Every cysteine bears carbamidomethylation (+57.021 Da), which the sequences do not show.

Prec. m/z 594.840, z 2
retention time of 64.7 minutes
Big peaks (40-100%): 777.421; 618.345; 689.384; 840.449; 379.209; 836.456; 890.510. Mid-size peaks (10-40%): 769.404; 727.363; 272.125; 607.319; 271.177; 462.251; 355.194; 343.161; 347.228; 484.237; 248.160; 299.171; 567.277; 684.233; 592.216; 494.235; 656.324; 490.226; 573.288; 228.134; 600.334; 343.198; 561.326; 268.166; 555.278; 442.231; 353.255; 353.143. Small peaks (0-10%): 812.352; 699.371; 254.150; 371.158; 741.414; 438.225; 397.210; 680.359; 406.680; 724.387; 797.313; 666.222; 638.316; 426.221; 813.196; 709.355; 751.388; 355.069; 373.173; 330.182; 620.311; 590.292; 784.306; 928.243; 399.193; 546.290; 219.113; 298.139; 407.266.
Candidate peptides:
#1 GGAILGILDFGR (90%)
Mods: none
Molecular formula: C54H89N15O15
Matched intensity: 24%
Bond coverage: 5 of 11
Observed mass: 1187.665 Da
Labelled peaks: y7 777.421, y3 379.209, y8 890.510, y5 607.319, a4 271.177, b4 299.171, y4 494.235, y5-NH3 590.292

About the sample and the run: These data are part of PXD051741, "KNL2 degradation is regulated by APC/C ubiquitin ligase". Derived from Arabidopsis thaliana. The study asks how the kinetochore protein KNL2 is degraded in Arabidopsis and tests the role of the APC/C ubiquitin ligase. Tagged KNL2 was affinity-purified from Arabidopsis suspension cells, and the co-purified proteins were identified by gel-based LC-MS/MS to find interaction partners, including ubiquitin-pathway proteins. The sample: extract: IgG bead affinity purification, in-gel tryptic digest. The sample was digested using trypsin. Mass spectrometer used: maXis.